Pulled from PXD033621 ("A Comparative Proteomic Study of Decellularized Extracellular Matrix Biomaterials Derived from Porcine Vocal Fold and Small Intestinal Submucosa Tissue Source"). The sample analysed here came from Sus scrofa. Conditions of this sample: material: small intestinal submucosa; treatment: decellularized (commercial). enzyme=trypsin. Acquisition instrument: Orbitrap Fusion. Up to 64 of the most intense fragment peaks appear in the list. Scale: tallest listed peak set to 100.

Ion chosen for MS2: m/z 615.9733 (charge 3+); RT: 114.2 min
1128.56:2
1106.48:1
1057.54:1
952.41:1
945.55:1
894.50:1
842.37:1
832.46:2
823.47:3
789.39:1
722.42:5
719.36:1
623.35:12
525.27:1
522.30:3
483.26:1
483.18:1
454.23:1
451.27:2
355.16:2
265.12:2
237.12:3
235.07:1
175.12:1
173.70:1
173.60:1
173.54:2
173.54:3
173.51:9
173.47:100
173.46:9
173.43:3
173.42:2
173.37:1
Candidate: YTPEQVAM[Dioxidation]ATVTALYR
ID confidence: probable, 90%
Mods: dioxidation on M8
Molecular formula: C81H128N20O27S
Share of listed intensity explained: 22%
Bond coverage: 10 of 15
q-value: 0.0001
Observed mass: 1844.898 Da
Fragment assignments: 623.35 y_5+, 722.42 y_6+, 823.47 y_7+, 522.30 y_4+, 237.12 a_2+, 265.12 b_2+, 451.27 y_3+, 355.16 internal-PEQ, 1128.56 y_10+, 894.50 y_8+, 1057.54 y_9+, 1106.48 b_10-H2O+, 175.12 y_1+, 952.41 b_8+, 789.39 b_7+